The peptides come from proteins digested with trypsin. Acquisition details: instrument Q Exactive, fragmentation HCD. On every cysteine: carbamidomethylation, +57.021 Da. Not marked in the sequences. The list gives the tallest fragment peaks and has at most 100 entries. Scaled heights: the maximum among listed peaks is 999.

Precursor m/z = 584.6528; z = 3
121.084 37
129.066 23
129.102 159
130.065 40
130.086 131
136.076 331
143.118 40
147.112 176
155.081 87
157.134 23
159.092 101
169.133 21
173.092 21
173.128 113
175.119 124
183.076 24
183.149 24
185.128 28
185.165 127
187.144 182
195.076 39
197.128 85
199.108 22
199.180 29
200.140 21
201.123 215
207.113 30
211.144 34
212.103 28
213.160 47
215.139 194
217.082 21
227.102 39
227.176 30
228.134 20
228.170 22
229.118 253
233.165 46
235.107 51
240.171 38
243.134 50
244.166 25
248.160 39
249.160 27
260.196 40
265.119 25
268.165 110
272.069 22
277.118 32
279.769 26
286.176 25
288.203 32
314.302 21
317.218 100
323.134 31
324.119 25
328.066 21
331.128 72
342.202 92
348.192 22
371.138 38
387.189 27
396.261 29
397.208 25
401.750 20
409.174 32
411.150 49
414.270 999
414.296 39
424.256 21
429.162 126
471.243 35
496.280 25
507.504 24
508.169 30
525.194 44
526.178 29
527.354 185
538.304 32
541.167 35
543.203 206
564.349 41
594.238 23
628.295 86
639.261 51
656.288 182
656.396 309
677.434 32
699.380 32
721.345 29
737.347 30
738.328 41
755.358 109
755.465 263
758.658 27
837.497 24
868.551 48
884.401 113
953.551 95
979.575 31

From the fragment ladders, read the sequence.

Neutral precursor mass: 1750.937 Da, from m/z 584.6528 at charge 3+.

We read the y series from the C-terminus, starting from water plus a proton (19.018):
y1 147.112: +128.094 = K
y2 260.196: +113.084 = L/I
y3 317.218: +57.022 = G
y4 414.270: +97.052 = P
y5 527.354: +113.084 = L/I
y6 656.396: +129.042 = E
y7 755.465: +99.069 = V
y8 868.551: +113.086 = L/I
From the final y ion to the whole peptide (MH+): 883.39 = a gap, not read here

Series: b; read from: N-terminus; start: a proton (1.007):
b2 212.103: +211.096 = a gap consistent with N + P
b? 543.203: +331.100 = a gap, not read here
b? 656.288: +113.085 = L/I
b? 755.358: +99.070 = V
b? 884.401: +129.043 = E

Together the steps give <gap 211.096><gap 331.100>LVELVELPGLK, with each open stretch written as its mass. L stands for leucine or isoleucine, which have the same mass.

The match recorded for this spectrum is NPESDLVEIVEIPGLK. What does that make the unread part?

Gap 211.096 -> NP (211.096)
Gap 331.100 -> ESD (331.102)
Calculated mass 1750.935 Da; observed 1750.937 Da.

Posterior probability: 0.99
Fragment annotation: 129.102 is y1-18; 130.086 is y1-17; 147.112 is y1; 155.081 is PG internal; 183.149 is IP-28 internal; 185.165 is LV-28 internal; 195.076 is b2-17; 199.108 is PE-28 internal; 201.123 is DL-28 internal; 211.144 is IP internal; 212.103 is b2; 213.160 is LV internal; 215.139 is EI-28 internal; 217.082 is ES internal; 227.102 is PE internal; 229.118 is DL internal; 243.134 is EI internal; 260.196 is y2; 268.165 is IPG internal; 317.218 is y3; 323.134 is b3-18; 324.119 is b3-17; 342.202 is LVE internal; 396.261 is y4-18; 397.208 is EIPG internal; 411.150 is b4-17; 414.270 is y4; 429.162 is PESD internal; 471.243 is EIVE internal; 525.194 is b5-18; 526.178 is b5-17; 527.354 is y5; 543.203 is b5; 628.295 is a6; 639.261 is b6-17; 656.288 is b6; 656.396 is y6; 737.347 is b7-18; 738.328 is b7-17; 755.358 is b7; 755.465 is y7; 868.551 is y8; 884.401 is b8; 979.575 is y9-18